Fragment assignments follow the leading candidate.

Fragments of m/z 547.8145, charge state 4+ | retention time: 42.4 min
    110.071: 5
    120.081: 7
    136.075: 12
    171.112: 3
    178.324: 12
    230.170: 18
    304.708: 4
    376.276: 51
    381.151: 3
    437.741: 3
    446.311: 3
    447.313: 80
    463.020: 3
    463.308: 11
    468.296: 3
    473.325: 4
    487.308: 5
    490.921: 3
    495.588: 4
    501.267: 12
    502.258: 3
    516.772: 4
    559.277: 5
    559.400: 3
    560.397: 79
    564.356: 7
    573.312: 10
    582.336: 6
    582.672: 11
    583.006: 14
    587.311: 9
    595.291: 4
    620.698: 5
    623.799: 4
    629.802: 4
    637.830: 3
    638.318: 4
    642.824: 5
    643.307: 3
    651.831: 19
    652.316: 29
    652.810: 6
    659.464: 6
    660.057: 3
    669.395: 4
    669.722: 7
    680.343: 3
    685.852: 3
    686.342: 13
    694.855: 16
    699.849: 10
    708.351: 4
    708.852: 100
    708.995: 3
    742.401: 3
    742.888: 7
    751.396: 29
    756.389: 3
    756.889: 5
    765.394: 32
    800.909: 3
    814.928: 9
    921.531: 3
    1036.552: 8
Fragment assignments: 376.276 y1+; 447.313 y2+; 560.397 y3+; 659.464 y4+; 171.112 b2+; 921.531 b6+; 1036.552 b7+; 587.311 b8++; 651.831 b9++; 708.852 b10++; 765.394 b11++; 814.928 b12++; 642.824 b9-H2O++; 699.849 b10-H2O++; 756.389 b11-H2O++; 381.151 internal-HEN; 110.071 imm(H); 136.075 imm(Y); 230.170 whole tag; 756.889 b11-H2O++ M+1
Candidate peptides:
- LGETYK(tmt)DHENIVIAK(tmt), probability 99%
Formula: C93[13C]8H164N22[15N]2O29 | Explained intensity: 61% | Cleavages seen: 10 of 14 | Source protein: Protein disulfide-isomerase (P4HB, P07237) | Precursor neutral mass: 2187.229 Da | Residues the ladder does not order: L1-G2, E3-K6

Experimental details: organism=Homo sapiens. Conditions of this sample: material: cultured cells. The protein sample was treated with trypsin for digestion. Recorded with HCD fragmentation (instrument: Orbitrap Fusion Lumos).